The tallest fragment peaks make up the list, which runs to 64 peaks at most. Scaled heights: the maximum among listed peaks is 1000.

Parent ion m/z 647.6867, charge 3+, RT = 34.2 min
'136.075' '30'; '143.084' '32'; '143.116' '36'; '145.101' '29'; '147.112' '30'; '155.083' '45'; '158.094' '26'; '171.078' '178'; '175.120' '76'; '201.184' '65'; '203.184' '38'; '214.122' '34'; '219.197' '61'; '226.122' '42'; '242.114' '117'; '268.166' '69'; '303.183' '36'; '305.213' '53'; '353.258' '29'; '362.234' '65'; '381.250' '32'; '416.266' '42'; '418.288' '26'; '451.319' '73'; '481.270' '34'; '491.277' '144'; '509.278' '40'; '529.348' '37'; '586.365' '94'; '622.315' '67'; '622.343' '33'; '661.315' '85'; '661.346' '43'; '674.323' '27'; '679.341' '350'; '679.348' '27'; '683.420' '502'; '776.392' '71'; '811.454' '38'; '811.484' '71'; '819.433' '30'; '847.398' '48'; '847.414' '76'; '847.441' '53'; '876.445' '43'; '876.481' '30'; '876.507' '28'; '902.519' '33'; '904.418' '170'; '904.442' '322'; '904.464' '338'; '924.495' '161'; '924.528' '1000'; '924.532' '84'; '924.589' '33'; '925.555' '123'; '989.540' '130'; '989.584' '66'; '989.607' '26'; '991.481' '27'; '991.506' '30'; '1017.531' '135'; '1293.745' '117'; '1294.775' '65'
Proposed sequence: [+304.2054]-GEMGPAGIP[+15.9949]GAPGLIGAR, probability 99%
PTMs: an iTRAQ 8-plex tag on the N-terminus and oxidation on P9 | Elemental formula: C77[13C]7H141N24[15N]O25S | Monoisotopic mass: 1940.0456 Da | Protein: Collagen type III alpha 1 chain (COL3A1, A0ABI7YMF6) | Precursor neutral mass: 1940.038 Da | Order not fixed by the main ion series: G10-A11, G16-A17
Labelled peaks: 155.083 = internal GP | 158.094 = y1-NH3 | 171.078 = internal P[+15.9949]G | 175.120 = y1 | 242.114 = internal P[+15.9949]GA | 268.166 = internal PGL | 303.183 = y3 | 305.213 = cleaved tag | 362.234 = b1 | 381.250 = internal PGLI | 416.266 = y4 | 491.277 = b2 | 529.348 = y5 | 586.365 = y6 | 622.315 = b3 | 661.315 = b4-H2O | 679.341 = b4 | 683.420 = y7 | 776.392 = b5 | 811.484 = y9 | 819.433 = a6 | 847.441 = b6 | 904.442 = b7 | 924.528 = y10 | 989.540 = a8 | 1017.531 = b8

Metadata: Sample species: Felis catus. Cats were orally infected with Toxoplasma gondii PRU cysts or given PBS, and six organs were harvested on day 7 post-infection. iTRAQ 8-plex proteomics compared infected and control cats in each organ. The proteins had been digested by trypsin. MS/MS acquired on TripleTOF 5600.